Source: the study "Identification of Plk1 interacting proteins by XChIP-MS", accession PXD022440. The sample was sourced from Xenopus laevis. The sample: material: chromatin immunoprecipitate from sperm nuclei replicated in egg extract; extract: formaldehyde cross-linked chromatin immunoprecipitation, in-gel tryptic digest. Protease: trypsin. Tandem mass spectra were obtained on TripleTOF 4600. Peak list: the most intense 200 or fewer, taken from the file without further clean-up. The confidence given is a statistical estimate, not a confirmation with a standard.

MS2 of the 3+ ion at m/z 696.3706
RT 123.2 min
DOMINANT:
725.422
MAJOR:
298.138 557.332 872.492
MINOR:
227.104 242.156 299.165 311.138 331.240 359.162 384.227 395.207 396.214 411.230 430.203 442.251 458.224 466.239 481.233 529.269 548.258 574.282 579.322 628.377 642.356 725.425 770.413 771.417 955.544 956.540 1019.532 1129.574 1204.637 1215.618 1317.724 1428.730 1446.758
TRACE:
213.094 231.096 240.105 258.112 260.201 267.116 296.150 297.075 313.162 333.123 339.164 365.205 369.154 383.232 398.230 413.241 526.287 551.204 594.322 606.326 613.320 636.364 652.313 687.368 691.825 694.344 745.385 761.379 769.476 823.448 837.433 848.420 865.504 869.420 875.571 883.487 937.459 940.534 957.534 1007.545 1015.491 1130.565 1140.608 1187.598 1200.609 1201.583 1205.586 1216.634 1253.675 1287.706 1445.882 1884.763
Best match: VTEQALQLGQM(ox)FPAPEALK (high, 99%)
Monoisotopic mass: 2086.0769 Da | Precursor error: +6.3 ppm | Share of listed intensity explained: 58% | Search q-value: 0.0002 | From protein: Enoyl-CoA delta isomerase 1, mitochondrial (eci1.L, Q6IR83) | Taxon: Xenopus laevis | Stretches of unproven order: V1-Q4, P15-E16, L18-K19
Fragment ions:
PE internal	227.10
EQ internal	258.11
y2	260.20
y3	331.24
TEQ internal	359.16
PEAL internal	411.23
b4	458.22
b5	529.27
y5	557.33
PAPEAL internal	579.32
y6	628.38
b6	642.36
y7	725.42
b7	770.41
y14-NH3++	771.42
b8-H2O	865.50
y8	872.49
b8	883.49
b9	940.53
y9	1019.53
y10-H2O	1129.57
y11-NH3	1187.60
y11	1204.64
b11	1215.62
y12	1317.72
y13-NH3	1428.73